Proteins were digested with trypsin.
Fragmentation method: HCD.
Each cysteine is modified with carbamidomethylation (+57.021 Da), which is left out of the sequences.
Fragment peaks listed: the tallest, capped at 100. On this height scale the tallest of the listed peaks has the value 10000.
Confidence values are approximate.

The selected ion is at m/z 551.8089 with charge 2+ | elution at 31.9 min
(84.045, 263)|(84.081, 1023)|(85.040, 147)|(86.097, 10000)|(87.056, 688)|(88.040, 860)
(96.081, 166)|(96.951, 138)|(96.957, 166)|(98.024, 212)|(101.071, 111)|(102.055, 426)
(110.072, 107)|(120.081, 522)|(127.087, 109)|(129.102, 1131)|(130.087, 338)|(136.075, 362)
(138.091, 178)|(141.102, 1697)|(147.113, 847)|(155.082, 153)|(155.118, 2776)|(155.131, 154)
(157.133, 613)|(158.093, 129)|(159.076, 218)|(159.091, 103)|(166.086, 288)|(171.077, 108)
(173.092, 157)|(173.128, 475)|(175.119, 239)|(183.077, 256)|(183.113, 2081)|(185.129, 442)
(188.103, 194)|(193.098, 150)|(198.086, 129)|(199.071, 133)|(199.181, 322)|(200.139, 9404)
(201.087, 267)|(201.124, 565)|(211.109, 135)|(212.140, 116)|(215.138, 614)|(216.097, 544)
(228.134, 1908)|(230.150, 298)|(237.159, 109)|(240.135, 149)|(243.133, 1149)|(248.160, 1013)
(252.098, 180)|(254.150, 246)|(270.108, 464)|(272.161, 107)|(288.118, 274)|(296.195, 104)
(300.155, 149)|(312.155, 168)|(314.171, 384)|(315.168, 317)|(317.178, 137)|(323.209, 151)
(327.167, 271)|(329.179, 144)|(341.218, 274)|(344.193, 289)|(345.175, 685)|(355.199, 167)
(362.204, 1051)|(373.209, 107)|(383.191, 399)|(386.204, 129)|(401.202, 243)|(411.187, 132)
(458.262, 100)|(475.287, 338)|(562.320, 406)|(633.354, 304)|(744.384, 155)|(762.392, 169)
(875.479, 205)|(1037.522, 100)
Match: NILEASLNTK (99%)
Modifications: none; Chemical formula: C47H83N13O17; Monoisotopic mass: 1101.6030 Da; Precursor error: +0.2 ppm; Backbone bonds with an ion: 8 of 9; Precursor neutral mass: 1101.603 Da; Order not fixed by the main ion series: N1-I2
Assignments: immonium L/I = 86.097; a2 = 200.139; int SL-H2O = 183.113; b2 = 228.134; int LE = 243.133; y1-H2O = 129.102; y3 = 362.204; immonium K-NH3 = 84.081; y2 = 248.160; y1 = 147.113; a1 = 87.056; y3-NH3 = 345.175; int LE-CO = 215.138; int SL = 201.124; int NT = 216.097; int SL-CO = 173.128; int EAS-H2O = 270.108; immonium E = 102.055; y5 = 562.320; int LEA = 314.171; y1-NH3 = 130.087; y4 = 475.287; int SLN = 315.168; y6 = 633.354; y2-H2O = 230.150; y3-H2O = 344.193; int EAS = 288.118; b3 = 341.218; int EA = 201.087; immonium E-H2O = 84.045; int EA-H2O = 183.077; int ASL-H2O = 254.150; int LEAS = 401.202; int AS = 159.076; y8 = 875.479; int NT-CO = 188.103; y7 = 762.392; int EA-CO = 173.092; y7-H2O = 744.384; b3-H2O = 323.209; int LNT = 329.179; y6++ = 317.178; b2-NH3 = 211.109; int NT-H2O = 198.086; int ASLN = 386.204; int ASL = 272.161; y4-NH3 = 458.262